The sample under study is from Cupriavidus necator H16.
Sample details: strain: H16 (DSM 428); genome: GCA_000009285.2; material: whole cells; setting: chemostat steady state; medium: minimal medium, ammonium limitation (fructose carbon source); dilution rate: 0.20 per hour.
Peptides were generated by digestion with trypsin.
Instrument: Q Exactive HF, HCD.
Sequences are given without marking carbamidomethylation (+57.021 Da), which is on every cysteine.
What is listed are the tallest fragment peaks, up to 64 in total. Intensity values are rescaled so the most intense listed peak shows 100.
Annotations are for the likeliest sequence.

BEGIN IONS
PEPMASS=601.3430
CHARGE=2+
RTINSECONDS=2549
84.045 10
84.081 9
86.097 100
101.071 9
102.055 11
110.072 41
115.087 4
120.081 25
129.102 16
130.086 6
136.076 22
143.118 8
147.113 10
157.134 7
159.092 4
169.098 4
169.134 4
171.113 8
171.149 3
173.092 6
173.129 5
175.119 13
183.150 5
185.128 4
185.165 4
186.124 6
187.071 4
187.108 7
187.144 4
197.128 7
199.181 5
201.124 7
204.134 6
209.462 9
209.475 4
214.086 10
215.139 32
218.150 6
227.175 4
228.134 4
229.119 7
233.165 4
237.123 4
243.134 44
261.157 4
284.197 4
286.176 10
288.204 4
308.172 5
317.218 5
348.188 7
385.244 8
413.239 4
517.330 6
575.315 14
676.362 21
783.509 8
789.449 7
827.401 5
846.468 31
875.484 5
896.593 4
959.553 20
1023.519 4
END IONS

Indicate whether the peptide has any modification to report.
No, there is none to report.

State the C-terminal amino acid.
K, that is, lysine.

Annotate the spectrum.
147.113 -> y1+ +K, 204.134 -> y2+ +G, 348.188 -> y4+ +GS, 575.315 -> y7+ +GGI, 676.362 -> y8+ +T, 789.449 -> y9+ +L, 846.468 -> y10+ +G, 959.553 -> y11+ +I, 243.134 -> b2+ +LE, 413.239 -> b4+ +IG, 129.102 -> y1-H2O+, 130.086 -> y1-NH3+, 186.124 -> y2-H2O+, 187.108 -> y2-NH3+, 215.139 -> a2+, 385.244 -> a4+, 143.118 -> int. IG-CO, 171.113 -> int. IG, 228.134 -> int. GGI, 284.197 -> int. IGL, 84.045 -> E-H2O immonium, 84.081 -> K-NH3 immonium, 86.097 -> L/I immonium, 102.055 -> E immonium

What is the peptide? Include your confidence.
LEIGLTGGIGSGK (confident)

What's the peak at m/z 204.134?
The signal at m/z 204.134 corresponds to y2+, namely the last 2 residues (GK), charge 1+.

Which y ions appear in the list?
y1, y2, y4, y7, y8, y9, y10 and y11.

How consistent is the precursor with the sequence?
Theory gives m/z 601.3430; the error is then 0.0 ppm.

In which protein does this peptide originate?
Dephospho-CoA kinase (coaE, Q0K6N9), residues 2 to 14.